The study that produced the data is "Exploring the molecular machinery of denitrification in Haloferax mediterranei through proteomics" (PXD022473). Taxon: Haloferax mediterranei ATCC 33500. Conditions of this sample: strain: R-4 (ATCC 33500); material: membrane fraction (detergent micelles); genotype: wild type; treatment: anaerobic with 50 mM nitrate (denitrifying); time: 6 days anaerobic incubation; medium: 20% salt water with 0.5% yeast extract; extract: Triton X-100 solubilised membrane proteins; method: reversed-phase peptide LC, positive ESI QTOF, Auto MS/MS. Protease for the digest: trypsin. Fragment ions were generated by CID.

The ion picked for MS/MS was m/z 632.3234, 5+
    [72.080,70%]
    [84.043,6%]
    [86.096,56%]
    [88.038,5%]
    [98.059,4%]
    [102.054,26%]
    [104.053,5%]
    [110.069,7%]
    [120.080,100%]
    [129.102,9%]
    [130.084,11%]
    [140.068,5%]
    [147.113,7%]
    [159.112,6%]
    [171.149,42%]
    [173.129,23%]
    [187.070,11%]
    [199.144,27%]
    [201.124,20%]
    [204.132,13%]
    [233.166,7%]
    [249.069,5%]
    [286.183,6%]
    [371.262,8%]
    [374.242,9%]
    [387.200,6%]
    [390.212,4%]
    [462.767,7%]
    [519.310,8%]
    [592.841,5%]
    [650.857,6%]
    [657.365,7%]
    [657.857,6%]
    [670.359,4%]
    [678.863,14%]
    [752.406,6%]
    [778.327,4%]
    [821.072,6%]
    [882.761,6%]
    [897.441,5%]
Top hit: VVSLADIFEHVEGEEFGDFIELHK(+43.01)AVGK
Chance of being right: 0.35
Could also be: none
What each peak is:
- y1, 147.113
- y2, 204.132
- y4, 374.242
- y8^2+, 462.767
- y9^2+, 519.310
- y10^2+, 592.841
- y12^2+, 678.863
- y13^2+, 752.406
- b2, 199.144
- b12^2+, 670.359
- y1-H2O, 129.102
- a2, 171.149
- int. SL-CO, 173.129
- int. AD, 187.070
- int. SL, 201.124
- imm. V, 72.080
- imm. E-H2O, 84.043
- imm. L/I, 86.096
- imm. D, 88.038
- imm. E, 102.054
- imm. H, 110.069
- imm. F, 120.080